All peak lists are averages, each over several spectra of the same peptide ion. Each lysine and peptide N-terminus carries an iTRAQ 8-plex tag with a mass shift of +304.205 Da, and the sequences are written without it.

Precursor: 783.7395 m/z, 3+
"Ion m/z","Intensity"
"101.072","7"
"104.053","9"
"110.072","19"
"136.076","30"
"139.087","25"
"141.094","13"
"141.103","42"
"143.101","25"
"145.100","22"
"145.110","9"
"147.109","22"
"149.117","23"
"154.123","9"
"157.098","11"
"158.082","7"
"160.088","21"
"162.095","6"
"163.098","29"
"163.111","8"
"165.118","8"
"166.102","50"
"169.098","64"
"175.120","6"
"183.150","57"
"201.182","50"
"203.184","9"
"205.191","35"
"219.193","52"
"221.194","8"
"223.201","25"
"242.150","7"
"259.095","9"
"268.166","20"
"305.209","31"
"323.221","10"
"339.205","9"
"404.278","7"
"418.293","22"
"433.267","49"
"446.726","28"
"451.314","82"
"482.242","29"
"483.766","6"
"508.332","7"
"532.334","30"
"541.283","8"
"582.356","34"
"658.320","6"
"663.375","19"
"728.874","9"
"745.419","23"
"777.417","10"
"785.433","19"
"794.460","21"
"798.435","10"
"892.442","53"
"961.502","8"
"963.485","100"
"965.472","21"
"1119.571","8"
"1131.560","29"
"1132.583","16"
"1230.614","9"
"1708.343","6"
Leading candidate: QVMNDAPAVASTDYMK (confidence 0.99)
Mods: only the fixed ones
Share of listed intensity explained: 39%
Cleavages seen: 12 of 15
Protein match: Pyruvate dehydrogenase E1 component (aceE, P0AFG8)
Residues: 791-806
Stretches of unproven order: P7-A8, A10-S11, T12-D13
Labelled peaks: 963.485 is b6, 451.314 is y1, 892.442 is b5, 433.267 is b1, 582.356 is y2, 305.209 is cleaved tag, 136.076 is imm. Y, 532.334 is b2, 1131.560 is b8, 745.419 is y3, 268.166 is internal PAV, 663.375 is b3, 777.417 is b4, 339.205 is internal APAV, 104.053 is imm. M, 1230.614 is b9, 961.502 is y5, 1119.571 is y7, 242.150 is internal AVA, 101.072 is imm. Q

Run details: The analysed material came from Escherichia coli. Fragment ions were generated by HCD.